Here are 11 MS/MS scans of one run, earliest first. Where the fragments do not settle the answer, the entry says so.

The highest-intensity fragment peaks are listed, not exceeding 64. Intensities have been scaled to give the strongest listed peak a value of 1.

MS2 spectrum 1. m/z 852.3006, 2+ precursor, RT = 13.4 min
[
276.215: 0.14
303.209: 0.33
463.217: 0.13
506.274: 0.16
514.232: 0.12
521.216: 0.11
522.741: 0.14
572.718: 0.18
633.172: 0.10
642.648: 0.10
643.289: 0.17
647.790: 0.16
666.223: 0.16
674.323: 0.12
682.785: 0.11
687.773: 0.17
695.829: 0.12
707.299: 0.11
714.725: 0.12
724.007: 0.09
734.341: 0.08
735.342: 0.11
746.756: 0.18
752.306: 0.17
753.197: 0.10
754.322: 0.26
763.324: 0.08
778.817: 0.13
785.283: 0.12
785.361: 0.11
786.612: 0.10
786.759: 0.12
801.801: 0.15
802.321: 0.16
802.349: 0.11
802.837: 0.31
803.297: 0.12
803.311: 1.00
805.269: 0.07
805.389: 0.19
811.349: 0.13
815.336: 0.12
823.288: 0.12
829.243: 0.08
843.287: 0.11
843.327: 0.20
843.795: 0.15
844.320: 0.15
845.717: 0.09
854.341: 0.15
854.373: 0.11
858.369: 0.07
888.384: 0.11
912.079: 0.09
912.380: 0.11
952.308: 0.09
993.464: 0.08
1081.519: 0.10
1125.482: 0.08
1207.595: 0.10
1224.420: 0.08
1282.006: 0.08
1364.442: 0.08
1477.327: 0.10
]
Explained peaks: 303.209 is y_2 +KR; 463.217 is b_4; 746.756 is y_13-H3PO4 2+; 786.759 is y_13-H2O 2+; 803.311 is p-H3PO4 2+; 843.287 is p-H2O 2+; 843.795 is p-NH3 2+
Possible identities:
  LYADS[Phospho]DSGDDS[Phospho]DKR - 0.25
  LYADSDS[Phospho]GDDS[Phospho]DKR - 0.25
  LYADS[Phospho]DS[Phospho]GDDSDKR - 0.10
  another sequence or form - 0.40
The fragments leave the site open.

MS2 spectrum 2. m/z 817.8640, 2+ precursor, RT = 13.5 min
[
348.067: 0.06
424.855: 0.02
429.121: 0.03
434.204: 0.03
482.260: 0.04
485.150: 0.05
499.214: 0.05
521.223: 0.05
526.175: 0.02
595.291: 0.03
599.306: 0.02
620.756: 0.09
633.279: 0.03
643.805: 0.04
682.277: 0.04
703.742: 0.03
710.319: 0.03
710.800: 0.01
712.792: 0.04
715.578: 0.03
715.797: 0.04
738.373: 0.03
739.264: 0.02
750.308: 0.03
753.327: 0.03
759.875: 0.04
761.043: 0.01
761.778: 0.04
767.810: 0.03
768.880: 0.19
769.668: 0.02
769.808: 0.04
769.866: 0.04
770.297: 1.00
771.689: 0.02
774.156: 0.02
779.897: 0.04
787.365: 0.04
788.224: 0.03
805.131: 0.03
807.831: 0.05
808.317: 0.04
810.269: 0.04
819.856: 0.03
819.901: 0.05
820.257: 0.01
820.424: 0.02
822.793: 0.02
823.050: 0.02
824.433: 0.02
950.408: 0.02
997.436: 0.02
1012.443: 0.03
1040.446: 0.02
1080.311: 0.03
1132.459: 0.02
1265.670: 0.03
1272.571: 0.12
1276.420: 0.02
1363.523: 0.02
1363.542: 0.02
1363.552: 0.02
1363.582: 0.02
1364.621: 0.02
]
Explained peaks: 595.291 is y_5; 710.319 is y_6 +D; 1363.552 is b_11; 682.277 is b_11 2+; 768.880 is p-H3PO4 2+
Possible identities:
  SRS[Phospho]PNRFDAHDPR - 0.55
  S[Phospho]RSPNRFDAHDPR - 0.35
The fragments leave the site open.

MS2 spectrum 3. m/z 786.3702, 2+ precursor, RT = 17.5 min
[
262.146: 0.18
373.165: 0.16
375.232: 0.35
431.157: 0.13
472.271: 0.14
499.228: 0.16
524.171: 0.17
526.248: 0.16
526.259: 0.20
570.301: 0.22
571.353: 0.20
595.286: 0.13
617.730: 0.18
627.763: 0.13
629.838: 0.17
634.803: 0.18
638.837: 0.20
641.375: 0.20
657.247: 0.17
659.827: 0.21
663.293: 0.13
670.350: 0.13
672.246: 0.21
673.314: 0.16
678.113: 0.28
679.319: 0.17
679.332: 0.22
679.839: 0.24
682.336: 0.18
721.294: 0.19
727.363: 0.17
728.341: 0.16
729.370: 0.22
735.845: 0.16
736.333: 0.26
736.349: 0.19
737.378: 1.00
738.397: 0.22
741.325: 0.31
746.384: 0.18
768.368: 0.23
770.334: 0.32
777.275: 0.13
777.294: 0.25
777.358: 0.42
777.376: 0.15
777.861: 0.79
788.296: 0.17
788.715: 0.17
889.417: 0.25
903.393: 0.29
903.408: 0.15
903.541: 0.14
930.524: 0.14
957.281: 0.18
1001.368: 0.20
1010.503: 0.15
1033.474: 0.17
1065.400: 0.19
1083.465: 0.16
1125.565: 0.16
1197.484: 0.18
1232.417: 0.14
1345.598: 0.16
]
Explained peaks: 262.146 is y_2 +SR; 375.232 is y_3 +I; 571.353 is y_5 +PV; 1010.503 is y_9; 735.845 is y_13 2+; 1001.368 is b_9; 1197.484 is b_11 +PV; 629.838 is y_12-H3PO4 2+; 431.157 is b_4-NH3; 903.393 is b_9-H3PO4; 737.378 is p-H3PO4 2+; 777.358 is p-H2O 2+; 777.861 is p-NH3 2+; 736.349 is y_13 2+ isotope
Possible identities:
  TNTMNGSKS[Phospho]PVISR - 0.50
  TNT[Phospho]MNGSKSPVISR - 0.15
  T[Phospho]NTMNGSKSPVISR - 0.15
  TNTMNGS[Phospho]KSPVISR - 0.15
The fragments leave the site open.

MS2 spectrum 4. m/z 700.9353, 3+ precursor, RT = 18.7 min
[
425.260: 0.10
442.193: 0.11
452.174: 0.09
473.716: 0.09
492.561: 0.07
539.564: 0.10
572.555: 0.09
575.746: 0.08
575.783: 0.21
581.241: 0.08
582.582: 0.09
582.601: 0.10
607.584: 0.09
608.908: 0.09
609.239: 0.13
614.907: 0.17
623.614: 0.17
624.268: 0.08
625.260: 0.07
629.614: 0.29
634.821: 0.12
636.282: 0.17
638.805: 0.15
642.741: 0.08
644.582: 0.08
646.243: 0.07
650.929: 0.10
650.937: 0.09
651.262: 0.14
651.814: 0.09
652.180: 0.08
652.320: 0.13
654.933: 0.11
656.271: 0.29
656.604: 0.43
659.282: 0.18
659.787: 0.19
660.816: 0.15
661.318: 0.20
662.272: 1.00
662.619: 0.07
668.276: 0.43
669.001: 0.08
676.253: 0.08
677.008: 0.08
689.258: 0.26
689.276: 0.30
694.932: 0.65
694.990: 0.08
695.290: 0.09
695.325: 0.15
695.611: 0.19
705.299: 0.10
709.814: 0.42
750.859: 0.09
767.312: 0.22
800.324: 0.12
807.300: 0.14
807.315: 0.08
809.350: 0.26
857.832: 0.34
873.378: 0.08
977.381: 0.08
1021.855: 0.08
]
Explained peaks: 425.260 is y_3 +HIR; 575.783 is y_10 2+; 659.282 is y_11 2+ +S[Phospho]; 709.814 is y_12 2+ +T; 767.312 is y_13 2+ +D; 857.832 is y_14 2+ +T[Phospho]; 614.907 is y_15 3+ +Q; 660.816 is y_12-H3PO4 2+; 977.381 is y_16-H2O 2+; 668.276 is p-H3PO4 3+; 694.932 is p-H2O 3+; 659.787 is y_11 2+ isotope; 661.318 is y_12-H3PO4 2+ isotope
Possible identities:
  EEQT[Phospho]DTS[Phospho]DGESVTHHIR - 0.80
  EEQT[Phospho]DTSDGES[Phospho]VTHHIR - 0.05
  another sequence or form - 0.15
The fragments leave the site open.

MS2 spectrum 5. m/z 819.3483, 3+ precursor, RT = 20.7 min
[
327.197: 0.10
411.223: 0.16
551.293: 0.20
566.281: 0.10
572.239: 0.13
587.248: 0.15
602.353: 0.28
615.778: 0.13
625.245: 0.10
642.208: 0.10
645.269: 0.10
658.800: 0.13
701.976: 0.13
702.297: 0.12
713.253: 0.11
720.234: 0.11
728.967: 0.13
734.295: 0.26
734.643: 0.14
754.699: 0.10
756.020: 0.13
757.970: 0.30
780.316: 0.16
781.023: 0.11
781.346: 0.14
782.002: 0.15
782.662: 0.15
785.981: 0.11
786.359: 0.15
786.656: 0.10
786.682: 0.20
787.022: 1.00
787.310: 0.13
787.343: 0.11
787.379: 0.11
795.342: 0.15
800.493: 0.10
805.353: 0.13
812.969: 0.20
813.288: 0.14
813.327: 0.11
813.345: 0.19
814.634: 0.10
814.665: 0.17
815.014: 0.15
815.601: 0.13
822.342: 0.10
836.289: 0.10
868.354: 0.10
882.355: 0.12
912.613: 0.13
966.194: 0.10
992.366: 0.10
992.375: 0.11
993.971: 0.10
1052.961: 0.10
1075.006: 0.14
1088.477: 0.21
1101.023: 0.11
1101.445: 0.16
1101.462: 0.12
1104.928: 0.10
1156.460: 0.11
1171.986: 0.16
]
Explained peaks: 602.353 is y_5; 734.295 is y_18 3+; 757.970 is y_19 3+ +A; 1171.986 is y_20 2+ +A; 992.366 is b_17 2+; 882.355 is y_15-H3PO4 2+; 551.293 is b_11-H3PO4 2+; 786.682 is p-H3PO4 3+; 813.345 is p-H2O 3+
Possible identities:
  IAAPELHKGDS[Phospho]DS[Phospho]EEDEPTKK - 0.85
  another sequence or form - 0.15

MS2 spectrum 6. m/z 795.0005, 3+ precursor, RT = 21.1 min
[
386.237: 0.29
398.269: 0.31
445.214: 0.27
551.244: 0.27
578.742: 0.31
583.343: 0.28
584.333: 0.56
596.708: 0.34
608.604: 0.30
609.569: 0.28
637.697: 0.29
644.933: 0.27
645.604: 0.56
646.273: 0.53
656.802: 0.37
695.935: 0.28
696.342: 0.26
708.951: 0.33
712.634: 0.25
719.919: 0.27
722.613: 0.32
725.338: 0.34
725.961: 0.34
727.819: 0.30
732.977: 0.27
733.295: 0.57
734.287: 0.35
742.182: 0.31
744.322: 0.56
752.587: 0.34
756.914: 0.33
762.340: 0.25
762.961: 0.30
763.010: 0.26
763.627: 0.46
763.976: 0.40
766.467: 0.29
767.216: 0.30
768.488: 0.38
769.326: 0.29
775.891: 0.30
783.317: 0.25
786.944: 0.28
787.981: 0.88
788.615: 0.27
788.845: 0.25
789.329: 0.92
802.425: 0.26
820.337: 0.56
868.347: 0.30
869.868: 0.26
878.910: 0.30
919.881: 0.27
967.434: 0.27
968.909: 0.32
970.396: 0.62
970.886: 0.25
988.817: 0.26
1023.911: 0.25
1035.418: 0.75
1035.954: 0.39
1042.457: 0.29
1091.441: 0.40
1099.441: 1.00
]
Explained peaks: 578.742 is y_9 2+; 820.337 is y_14 2+; 970.396 is y_17 2+ +GEN; 744.322 is b_7; 868.347 is y_15-H2O 2+; 762.340 is p-H3PO4 3+; 789.329 is p-NH3 3+
Possible identities:
  SVQEGENPDDGVRGSPPEDY[Phospho]R - 0.40
  SVQEGENPDDGVRGS[Phospho]PPEDYR - 0.20
  another sequence or form - 0.40
The fragments leave the site open.

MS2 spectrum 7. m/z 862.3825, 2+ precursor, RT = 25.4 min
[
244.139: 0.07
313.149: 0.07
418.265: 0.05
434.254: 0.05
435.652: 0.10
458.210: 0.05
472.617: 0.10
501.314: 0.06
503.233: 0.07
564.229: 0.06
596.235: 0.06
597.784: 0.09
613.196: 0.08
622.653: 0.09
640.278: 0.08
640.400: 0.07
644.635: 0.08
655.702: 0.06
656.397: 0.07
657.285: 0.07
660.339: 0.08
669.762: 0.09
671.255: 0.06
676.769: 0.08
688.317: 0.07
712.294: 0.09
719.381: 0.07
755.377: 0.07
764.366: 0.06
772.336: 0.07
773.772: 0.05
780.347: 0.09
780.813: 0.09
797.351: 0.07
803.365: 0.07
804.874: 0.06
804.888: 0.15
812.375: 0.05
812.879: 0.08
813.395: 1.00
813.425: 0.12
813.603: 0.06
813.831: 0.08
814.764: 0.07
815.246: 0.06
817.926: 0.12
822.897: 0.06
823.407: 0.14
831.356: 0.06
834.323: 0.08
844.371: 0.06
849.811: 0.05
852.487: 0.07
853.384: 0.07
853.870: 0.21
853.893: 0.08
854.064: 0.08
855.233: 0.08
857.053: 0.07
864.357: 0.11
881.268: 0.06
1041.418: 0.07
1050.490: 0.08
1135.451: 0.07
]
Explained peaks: 434.254 is y_4; 244.139 is b_2 +RS; 613.196 is b_5 +S[Phospho]SD; 435.652 is b_7 2+ +EQ; 564.229 is b_10 2+ +GLS; 772.336 is b_7-H3PO4; 640.278 is b_12-H3PO4 2+; 780.813 is b_14-NH3 2+; 813.395 is p-H3PO4 2+; 853.384 is p-H2O 2+; 853.870 is p-NH3 2+
Possible identities:
  RSS[Phospho]SDEQGLSYSSLK - 0.35
  RSSS[Phospho]DEQGLSYSSLK - 0.30
  RS[Phospho]SSDEQGLSYSSLK - 0.20
The fragments leave the site open.

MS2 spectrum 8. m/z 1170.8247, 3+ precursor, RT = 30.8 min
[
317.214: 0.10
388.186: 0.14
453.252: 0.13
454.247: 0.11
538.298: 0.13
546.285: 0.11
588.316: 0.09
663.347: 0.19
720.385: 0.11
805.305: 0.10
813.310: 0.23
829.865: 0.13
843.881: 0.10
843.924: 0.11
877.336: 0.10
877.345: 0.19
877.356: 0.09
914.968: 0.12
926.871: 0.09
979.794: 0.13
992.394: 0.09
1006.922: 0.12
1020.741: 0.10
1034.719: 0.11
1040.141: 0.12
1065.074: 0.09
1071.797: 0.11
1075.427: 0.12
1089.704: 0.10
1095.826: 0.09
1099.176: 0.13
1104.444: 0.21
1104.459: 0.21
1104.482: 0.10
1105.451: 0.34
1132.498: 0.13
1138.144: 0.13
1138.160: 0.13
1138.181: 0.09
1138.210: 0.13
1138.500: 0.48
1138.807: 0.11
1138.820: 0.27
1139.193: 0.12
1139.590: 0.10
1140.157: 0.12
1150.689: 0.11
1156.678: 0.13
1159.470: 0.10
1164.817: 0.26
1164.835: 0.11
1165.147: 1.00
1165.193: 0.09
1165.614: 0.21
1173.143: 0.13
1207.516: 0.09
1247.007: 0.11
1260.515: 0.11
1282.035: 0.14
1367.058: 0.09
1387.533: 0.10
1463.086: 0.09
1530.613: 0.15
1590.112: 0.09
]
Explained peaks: 588.316 is y_6; 1075.427 is y_9 +DEY[Phospho]; 813.310 is y_14 2+; 877.336 is y_16 2+ +GA; 926.871 is y_17 2+ +V; 1247.007 is y_22 2+; 1387.533 is y_25 2+ +GGS[Phospho]; 1104.459 is y_32 3+; 453.252 is b_5; 829.865 is b_17 2+; 1367.058 is y_26-H3PO4 2+; 663.347 is b_8-NH3; 1138.160 is p-H3PO4 3+; 1164.817 is p-H2O 3+; 1165.147 is p-NH3 3+; 1138.500 is p-H3PO4 3+ isotope
Possible identities:
  QAPGVGAVGGGS[Phospho]PEREEVGAGYNSEDEY[Phospho]EAAAAR - 0.50
  QAPGVGAVGGGS[Phospho]PEREEVGAGY[Phospho]NSEDEYEAAAAR - 0.20
  QAPGVGAVGGGS[Phospho]PEREEVGAGYNS[Phospho]EDEYEAAAAR - 0.20
The fragments leave the site open.

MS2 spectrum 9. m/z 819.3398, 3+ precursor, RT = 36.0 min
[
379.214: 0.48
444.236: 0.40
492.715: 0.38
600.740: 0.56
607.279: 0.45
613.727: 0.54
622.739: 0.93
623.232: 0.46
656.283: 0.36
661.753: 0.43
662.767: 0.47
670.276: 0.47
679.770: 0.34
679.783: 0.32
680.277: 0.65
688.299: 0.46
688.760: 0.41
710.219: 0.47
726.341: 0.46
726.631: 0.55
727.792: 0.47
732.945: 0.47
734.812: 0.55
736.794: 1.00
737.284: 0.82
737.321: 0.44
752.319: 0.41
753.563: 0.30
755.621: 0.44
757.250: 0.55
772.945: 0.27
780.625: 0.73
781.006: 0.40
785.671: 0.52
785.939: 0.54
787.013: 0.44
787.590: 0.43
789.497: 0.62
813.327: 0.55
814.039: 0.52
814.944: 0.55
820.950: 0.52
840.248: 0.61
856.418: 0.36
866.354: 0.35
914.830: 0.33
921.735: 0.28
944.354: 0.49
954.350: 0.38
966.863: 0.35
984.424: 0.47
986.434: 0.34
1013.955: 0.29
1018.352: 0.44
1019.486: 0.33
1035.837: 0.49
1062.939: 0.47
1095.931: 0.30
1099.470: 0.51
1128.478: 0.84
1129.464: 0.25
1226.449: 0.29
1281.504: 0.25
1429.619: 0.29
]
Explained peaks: 726.341 is y_6; 984.424 is y_8 +EE; 492.715 is y_8 2+; 1099.470 is y_9 +D; 622.739 is b_11 2+; 736.794 is b_13 2+ +LD; 966.863 is b_17 2+; 1013.955 is y_18-NH3 2+; 1226.449 is b_11-H2O; 613.727 is b_11-H2O 2+; 670.276 is b_12-H2O 2+; 727.792 is b_13-H2O 2+; 752.319 is b_14-H3PO4 2+; 914.830 is b_16-NH3 2+; 813.327 is p-H2O 3+
Possible identities:
  S[Phospho]NMSVARSDDTLDEEDSFVMK - 0.45
  SNMS[Phospho]VARSDDTLDEEDSFVMK - 0.30
  SNMSVARS[Phospho]DDTLDEEDSFVMK - 0.10
The fragments leave the site open.

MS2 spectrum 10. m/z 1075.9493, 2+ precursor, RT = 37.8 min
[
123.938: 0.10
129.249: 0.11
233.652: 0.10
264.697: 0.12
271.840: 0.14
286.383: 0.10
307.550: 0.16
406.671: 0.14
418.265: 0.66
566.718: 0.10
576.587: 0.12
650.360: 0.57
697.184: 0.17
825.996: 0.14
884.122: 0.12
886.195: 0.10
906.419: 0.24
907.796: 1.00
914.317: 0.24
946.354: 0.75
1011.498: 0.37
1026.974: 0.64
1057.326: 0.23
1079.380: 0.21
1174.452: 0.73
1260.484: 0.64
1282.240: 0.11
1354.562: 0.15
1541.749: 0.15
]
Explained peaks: 418.265 is y_4; 650.360 is y_6 +TM; 1174.452 is b_10; 1354.562 is y_12-H2O; 1026.974 is p-H3PO4 2+
Possible identities:
  SASEFQELDS[Phospho]PDDTMGTIK - 0.55
  another sequence or form - 0.45

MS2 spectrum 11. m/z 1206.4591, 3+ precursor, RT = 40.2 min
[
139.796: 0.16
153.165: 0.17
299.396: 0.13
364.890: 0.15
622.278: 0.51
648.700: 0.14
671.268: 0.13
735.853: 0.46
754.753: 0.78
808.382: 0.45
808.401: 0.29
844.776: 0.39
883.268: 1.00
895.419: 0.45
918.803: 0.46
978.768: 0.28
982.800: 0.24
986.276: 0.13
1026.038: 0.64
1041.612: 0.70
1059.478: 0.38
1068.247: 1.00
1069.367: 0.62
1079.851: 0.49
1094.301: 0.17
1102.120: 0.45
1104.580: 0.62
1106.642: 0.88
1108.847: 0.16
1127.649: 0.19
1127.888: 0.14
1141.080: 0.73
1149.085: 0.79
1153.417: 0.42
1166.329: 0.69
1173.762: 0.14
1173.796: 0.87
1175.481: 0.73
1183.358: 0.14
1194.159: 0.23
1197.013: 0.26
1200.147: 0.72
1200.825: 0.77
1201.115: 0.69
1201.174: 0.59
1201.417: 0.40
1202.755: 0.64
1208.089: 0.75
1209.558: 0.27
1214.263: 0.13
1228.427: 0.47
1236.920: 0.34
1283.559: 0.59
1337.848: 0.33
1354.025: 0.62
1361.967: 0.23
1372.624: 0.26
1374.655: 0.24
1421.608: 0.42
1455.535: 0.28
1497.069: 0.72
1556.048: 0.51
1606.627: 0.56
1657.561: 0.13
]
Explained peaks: 622.278 is y_6; 808.382 is y_8 +VS; 895.419 is y_9 +S; 1372.624 is y_13; 1283.559 is y_24 2+; 754.753 is b_12 2+; 1079.851 is b_18 2+; 1236.920 is b_21 2+ +SIN; 1361.967 is b_23 2+ +SY; 1556.048 is b_27 2+; 1228.427 is b_21-NH3 2+; 1173.796 is p-H3PO4 3+
Possible identities:
  RSS[Phospho]S[Phospho]EDDDLDVESDFDDASINSYSVSDGSTSR - 0.25
  RS[Phospho]S[Phospho]SEDDDLDVESDFDDASINSYSVSDGSTSR - 0.20
  RS[Phospho]SS[Phospho]EDDDLDVESDFDDASINSYSVSDGSTSR - 0.20
  another sequence or form - 0.35
The fragments leave the site open.

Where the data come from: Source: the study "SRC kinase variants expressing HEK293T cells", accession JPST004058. In terms of species, the sample is from Homo sapiens. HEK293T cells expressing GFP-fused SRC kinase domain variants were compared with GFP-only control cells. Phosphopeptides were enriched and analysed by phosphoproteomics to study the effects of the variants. Sample details: strain: HEK293T; material: cell lysate; extract: TiO2 phosphopeptide enrichment; genotype: GFP only (control). Proteins were cut into peptides with trypsin.